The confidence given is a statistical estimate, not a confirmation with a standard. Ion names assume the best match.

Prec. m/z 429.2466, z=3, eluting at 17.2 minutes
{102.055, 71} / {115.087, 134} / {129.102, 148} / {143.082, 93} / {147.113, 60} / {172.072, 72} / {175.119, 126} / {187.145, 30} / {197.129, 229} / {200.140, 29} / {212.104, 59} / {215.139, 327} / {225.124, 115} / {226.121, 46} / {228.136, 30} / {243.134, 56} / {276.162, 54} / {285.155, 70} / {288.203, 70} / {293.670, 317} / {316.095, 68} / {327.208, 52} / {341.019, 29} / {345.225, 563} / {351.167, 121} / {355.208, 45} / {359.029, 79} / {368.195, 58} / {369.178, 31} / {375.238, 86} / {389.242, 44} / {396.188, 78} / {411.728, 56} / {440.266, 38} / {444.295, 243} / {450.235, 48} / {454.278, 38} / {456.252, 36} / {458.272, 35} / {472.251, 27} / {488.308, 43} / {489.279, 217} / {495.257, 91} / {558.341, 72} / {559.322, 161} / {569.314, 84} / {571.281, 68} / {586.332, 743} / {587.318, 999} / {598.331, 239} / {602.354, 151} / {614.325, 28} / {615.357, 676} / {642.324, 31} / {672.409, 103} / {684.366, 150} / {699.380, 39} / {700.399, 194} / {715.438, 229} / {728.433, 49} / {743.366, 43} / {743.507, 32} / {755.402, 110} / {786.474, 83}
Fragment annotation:
mz,ion
175.119,y1
375.238,y3
489.279,y4
586.332,y5
293.670,y5++
458.272,b4
587.318,b5
700.399,b6
456.252,b8++
472.251,y4-NH3
440.266,b4-H2O
285.155,b5-H2O++
559.322,a5
672.409,a6
102.055,imm(E)
Peptide: RITSEIPNVTR [0.99]
Theoretical neutral mass: 1284.7150 Da
Error: +2.3 ppm
Share of listed intensity explained: 38%
Backbone bonds with an ion: 6 of 10
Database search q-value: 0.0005
Protein: GMP synthase [glutamine-hydrolyzing] subunit B (guaAB, Q6LYU3)
Residues: 284-294
Order taken from the database: R1-S4, V9-T10
Likely co-fragmented peptide: AALNVIEK, charge 2, m/z 429.26; its peaks: b2 143.082, y1 147.113, y3 389.242, y4 488.308, y5 602.354, y6 715.438, y7 786.474

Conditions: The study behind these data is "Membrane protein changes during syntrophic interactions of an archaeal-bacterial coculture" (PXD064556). The study's record names Nitratidesulfovibrio vulgaris str. Hildenborough and Methanococcus maripaludis S2. The sample: treatment: monoculture; material: whole cells; medium: CCMA medium, anaerobic, 37 °C; time: stationary phase. Proteolytic enzyme: trypsin. Instrument: Orbitrap Exploris 480 (fragmentation by HCD).